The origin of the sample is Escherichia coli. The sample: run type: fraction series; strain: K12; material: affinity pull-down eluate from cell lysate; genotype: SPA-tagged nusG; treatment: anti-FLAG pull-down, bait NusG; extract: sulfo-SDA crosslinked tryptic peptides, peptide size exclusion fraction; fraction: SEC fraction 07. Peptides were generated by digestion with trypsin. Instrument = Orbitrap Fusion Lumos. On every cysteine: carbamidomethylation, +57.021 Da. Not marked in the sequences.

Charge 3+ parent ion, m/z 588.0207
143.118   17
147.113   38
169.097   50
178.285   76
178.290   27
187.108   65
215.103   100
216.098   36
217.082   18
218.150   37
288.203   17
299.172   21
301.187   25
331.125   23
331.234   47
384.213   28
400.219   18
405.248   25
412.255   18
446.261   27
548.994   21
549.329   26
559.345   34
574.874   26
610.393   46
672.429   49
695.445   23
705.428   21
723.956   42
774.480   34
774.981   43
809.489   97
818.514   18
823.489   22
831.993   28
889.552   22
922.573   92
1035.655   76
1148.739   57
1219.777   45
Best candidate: VDTGGLALLLHLIDLAK, 99%
Formula: C81H140N20O23
Monoisotopic mass: 1761.0400 Da
Bonds covered: 15 of 16
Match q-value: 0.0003
Source protein: Intermembrane phospholipid transport system binding protein MlaB (mlaB, P64602)
Residues: 50-66
Taxon: Escherichia coli
Neutral mass: 1761.040 Da
Order not shown by the fragments: G5-L6
Peak identities:
147.113	y1+ +K
218.150	y2+ +A
331.234	y3+ +L
446.261	y4+ +D
559.345	y5+ +I
672.429	y6+ +L
809.489	y7+ +H
405.248	y7++
922.573	y8+ +L
1035.655	y9+ +L
1148.739	y10+ +L
574.874	y10++
1219.777	y11+ +A
610.393	y11++
695.445	y13++ +GL
723.956	y14++ +G
774.480	y15++ +T
831.993	y16++ +D
215.103	b2+ +VD
187.108	a2+
216.098	internal-TGG
217.082	internal-DT
299.172	internal-GGLA
331.125	internal-DTGG
774.981	y15++ 13C